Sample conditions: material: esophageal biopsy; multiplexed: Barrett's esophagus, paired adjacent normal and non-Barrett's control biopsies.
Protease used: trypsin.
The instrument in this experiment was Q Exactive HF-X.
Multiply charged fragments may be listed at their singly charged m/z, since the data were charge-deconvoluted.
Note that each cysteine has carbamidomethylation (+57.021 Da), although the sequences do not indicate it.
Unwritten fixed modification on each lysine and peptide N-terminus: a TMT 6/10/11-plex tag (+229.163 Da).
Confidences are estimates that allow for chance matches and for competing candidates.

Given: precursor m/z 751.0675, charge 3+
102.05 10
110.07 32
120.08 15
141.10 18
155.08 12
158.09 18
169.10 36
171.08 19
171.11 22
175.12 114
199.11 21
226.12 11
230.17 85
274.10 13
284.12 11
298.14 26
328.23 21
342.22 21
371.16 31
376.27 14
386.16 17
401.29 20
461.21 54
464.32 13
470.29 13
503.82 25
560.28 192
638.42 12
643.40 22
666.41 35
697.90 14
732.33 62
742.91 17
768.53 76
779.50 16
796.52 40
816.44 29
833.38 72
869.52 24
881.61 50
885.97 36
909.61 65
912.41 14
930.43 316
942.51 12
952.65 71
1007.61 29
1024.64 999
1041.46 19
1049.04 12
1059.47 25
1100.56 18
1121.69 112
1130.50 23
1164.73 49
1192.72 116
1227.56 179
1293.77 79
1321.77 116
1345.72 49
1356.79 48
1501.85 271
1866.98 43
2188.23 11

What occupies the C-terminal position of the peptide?
Arginine (R)

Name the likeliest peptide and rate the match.
1) TRPVILDPAEPTGDVGGGDR: very strong

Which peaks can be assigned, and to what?
175.12  y1
461.21  y5
560.28  y6
732.33  y8
833.38  y9
930.43  y10
1059.47  y11
1130.50  y12
1227.56  y13
342.22  b4++
796.52  b5
909.61  b6
1024.64  b7
1121.69  b8
1192.72  b9
1321.77  b10
158.09  y1-NH3
912.41  y10-H2O
1041.46  y11-H2O
470.29  b2-NH3
666.41  b4-NH3
779.50  b5-NH3
1007.61  b7-NH3
503.82  b7-H2O++
1501.85  b12-H2O
768.53  a5
881.61  a6
1164.73  a9
1293.77  a10
141.10  internal-PA-CO
169.10  internal-PA
171.11  internal-PT-CO
199.11  internal-PT
274.10  internal-TGD
284.12  internal-DPA
298.14  internal-PAE
371.16  internal-PTGD
102.05  Imm-E
230.17  intact tag